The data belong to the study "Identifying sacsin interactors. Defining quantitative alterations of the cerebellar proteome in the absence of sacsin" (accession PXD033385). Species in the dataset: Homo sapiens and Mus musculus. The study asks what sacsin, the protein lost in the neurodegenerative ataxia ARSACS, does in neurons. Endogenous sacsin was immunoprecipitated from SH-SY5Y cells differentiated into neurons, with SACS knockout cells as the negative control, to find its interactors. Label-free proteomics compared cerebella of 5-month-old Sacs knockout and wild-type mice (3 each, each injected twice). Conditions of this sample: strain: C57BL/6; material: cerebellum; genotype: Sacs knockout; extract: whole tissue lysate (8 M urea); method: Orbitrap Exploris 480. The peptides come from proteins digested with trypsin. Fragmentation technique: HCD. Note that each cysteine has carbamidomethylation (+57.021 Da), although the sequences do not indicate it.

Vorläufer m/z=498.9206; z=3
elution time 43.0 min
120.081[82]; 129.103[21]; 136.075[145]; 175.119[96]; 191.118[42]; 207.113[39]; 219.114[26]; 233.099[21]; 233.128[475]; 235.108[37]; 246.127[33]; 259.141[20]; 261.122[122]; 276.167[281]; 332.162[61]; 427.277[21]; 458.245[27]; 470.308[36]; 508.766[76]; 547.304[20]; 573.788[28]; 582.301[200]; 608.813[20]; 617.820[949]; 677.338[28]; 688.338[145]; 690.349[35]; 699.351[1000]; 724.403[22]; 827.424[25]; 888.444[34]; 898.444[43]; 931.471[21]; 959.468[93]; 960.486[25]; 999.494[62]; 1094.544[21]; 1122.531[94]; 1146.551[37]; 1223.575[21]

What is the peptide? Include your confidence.
PYAFTARPWETR - 99%

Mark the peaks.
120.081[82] [imm F]; 129.103[21] [n/a]; 136.075[145] [imm Y]; 175.119[96] [y1]; 191.118[42] [int(AF-CO)]; 207.113[39] [int(YA-CO)]; 219.114[26] [int(AF)]; 233.099[21] [n/a]; 233.128[475] [a2]; 235.108[37] [int(YA)]; 246.127[33] [n/a]; 259.141[20] [y2-NH3]; 261.122[122] [b2]; 276.167[281] [y2]; 332.162[61] [b3]; 427.277[21] [n/a]; 458.245[27] [y7²⁺]; 470.308[36] [n/a]; 508.766[76] [y8²⁺]; 547.304[20] [n/a]; 573.788[28] [y9-NH3²⁺]; 582.301[200] [y9²⁺]; 608.813[20] [y10-H2O²⁺]; 617.820[949] [y10²⁺]; 677.338[28] [n/a]; 688.338[145] [y5]; 690.349[35] [y11-H2O²⁺]; 699.351[1000] [y11²⁺]; 724.403[22] [n/a]; 827.424[25] [y6-NH3]; 888.444[34] [n/a]; 898.444[43] [y7-NH3]; 931.471[21] [n/a]; 959.468[93] [n/a]; 960.486[25] [n/a]; 999.494[62] [y8-NH3]; 1094.544[21] [n/a]; 1122.531[94] [n/a]; 1146.551[37] [n/a]; 1223.575[21] [n/a]

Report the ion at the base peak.
m/z 699.351 represents y11²⁺, namely the last 11 residues (YAFTARPWETR), charge 2+.

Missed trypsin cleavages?
It has none.

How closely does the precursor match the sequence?
Theory gives m/z 498.9211; the error is then -1.1 ppm.

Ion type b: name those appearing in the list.
b2 and b3.